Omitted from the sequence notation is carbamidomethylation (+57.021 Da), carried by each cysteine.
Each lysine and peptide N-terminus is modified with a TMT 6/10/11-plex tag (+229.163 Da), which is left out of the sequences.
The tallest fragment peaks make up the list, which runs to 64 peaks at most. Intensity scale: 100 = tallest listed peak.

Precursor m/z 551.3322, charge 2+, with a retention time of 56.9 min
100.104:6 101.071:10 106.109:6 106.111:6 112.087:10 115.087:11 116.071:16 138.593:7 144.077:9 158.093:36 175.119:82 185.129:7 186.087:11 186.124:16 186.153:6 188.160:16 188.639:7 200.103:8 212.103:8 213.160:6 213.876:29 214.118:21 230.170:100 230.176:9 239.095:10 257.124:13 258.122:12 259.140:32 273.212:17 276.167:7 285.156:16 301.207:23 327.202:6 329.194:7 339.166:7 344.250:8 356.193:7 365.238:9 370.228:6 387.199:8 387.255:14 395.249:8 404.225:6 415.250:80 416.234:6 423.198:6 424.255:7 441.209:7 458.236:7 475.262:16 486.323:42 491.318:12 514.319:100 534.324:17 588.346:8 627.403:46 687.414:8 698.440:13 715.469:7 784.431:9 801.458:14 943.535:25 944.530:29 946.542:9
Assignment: ANVIAQTR
Match probability: 99%
Modifications: only the fixed ones; Elemental formula: C44[13C]4H85N14[15N]O14; Matched intensity: 67%; Bond coverage: 7 of 7; Residues the ladder does not order: none
Ions assigned:
Q immonium 101.071
R-NH3 immonium 112.087
y1-NH3 158.093
y1 175.119
internal-IA 185.129
internal-NV-CO 186.124
internal-AQ 200.103
internal-VI 213.160
internal-NV 214.118
intact tag 230.170
y2-NH3 259.140
a1 273.212
y2 276.167
b1 301.207
internal-NVI 327.202
y3-NH3 387.199
a2 387.255
y3 404.225
b2 415.250
y4-NH3 458.236
y4 475.262
a3 486.323
b3 514.319
y5 588.346
b4 627.403
y6 687.414
b5 698.440
y7-NH3 784.431
y7 801.458

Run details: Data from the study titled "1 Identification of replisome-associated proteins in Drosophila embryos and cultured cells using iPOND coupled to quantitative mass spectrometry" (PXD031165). Organism(s): Drosophila melanogaster. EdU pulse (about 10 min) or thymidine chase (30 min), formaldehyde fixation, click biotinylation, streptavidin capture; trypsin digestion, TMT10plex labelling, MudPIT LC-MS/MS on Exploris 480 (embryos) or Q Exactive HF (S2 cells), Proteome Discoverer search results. Experimental condition: material: whole embryos; time: 3-5 h after egg laying (post-MZT); extract: iPOND streptavidin pull-down of EdU-labelled nascent chromatin; multiplexed conditions: EdU pulse and thymidine chase replicates. Cleaved with trypsin. Acquired with HCD fragmentation.